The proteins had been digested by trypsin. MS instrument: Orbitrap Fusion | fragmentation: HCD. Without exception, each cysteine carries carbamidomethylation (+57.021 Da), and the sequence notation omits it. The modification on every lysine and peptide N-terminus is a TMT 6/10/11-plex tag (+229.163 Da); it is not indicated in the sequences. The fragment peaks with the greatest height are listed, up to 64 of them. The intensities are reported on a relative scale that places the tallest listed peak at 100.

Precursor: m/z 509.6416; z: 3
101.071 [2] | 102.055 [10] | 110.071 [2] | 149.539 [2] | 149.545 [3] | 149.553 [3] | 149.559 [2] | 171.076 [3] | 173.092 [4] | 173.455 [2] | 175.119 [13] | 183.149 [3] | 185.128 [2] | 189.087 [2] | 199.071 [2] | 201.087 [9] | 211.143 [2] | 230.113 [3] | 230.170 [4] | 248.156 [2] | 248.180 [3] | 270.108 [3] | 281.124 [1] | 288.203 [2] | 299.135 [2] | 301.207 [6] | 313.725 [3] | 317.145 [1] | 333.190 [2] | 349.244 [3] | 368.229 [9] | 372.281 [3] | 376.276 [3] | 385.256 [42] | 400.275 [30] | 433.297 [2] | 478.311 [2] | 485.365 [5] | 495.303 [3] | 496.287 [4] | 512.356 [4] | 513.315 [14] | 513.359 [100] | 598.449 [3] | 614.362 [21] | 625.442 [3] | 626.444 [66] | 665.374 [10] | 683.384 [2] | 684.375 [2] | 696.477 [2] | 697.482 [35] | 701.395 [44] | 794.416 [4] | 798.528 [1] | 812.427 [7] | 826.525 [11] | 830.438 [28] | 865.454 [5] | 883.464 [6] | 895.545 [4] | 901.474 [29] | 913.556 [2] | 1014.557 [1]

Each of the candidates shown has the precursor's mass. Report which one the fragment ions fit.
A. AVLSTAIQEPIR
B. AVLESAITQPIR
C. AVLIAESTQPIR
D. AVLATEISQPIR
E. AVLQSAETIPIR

Answer C: AVLIAESTQPIR. Counting the matched b and y ions gives 7 for A, 10 for B, 16 for C, 8 for D and 7 for E.

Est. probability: 99%
Explained peaks: [(513.359, "b3"), (626.444, "b4"), (701.395, "y6"), (385.256, "y3"), (697.482, "b5"), (400.275, "b2"), (901.474, "y8"), (830.438, "y7"), (614.362, "y5"), (513.315, "y4"), (175.119, "y1"), (826.525, "b6"), (102.055, "imm. E"), (368.229, "y3-NH3"), (201.087, "AE internal"), (812.427, "y7-H2O"), (883.464, "y8-H2O"), (301.207, "b1"), (485.365, "a3"), (173.092, "AE-CO internal"), (496.287, "y4-NH3"), (230.170, "tag ion"), (895.545, "b7-H2O"), (598.449, "a4"), (495.303, "y4-H2O"), (372.281, "a2"), (171.076, "ST-H2O internal"), (230.113, "TQ internal"), (183.149, "PI-CO internal"), (101.071, "imm. Q"), (189.087, "ST internal"), (288.203, "y2"), (683.384, "y6-H2O"), (299.135, "STQ-H2O internal"), (211.143, "PI internal"), (913.556, "b7"), (185.128, "IA internal"), (1014.557, "y9"), (798.528, "a6"), (317.145, "STQ internal")]